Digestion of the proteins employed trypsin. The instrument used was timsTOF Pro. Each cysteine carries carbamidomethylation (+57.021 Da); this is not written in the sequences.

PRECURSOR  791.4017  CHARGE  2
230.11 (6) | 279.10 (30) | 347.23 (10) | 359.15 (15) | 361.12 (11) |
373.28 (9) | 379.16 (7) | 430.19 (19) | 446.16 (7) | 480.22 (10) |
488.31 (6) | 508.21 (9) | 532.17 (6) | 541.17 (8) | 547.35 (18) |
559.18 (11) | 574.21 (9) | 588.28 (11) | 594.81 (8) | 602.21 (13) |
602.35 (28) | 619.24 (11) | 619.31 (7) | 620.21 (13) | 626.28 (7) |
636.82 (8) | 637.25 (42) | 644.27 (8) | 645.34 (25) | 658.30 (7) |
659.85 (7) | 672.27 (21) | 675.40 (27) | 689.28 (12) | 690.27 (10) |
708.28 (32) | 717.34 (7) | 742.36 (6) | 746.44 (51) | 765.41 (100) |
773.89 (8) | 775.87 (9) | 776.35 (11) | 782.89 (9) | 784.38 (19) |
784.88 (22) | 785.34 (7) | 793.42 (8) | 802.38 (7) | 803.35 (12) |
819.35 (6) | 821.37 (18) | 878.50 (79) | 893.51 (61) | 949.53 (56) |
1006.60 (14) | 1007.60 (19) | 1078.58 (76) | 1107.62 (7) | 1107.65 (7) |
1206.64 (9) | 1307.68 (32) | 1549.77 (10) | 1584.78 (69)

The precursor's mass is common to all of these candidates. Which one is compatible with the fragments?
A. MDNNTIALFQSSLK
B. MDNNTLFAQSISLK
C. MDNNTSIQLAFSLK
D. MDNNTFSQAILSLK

(B)
Totals of matched b and y ions: 6 for A, 9 for B, 4 for C and 4 for D.

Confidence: 99%
Peak assignments: y3 347.23, b3 361.12, y5 547.35, b5-NH3 559.18, y12-NH3++ 659.85, b6-NH3 672.27, y6 675.40, b6 689.28, y7 746.44, precursor-NH3++ 782.89, b7-NH3 819.35, y8 893.51, y9 1006.60, y10 1107.65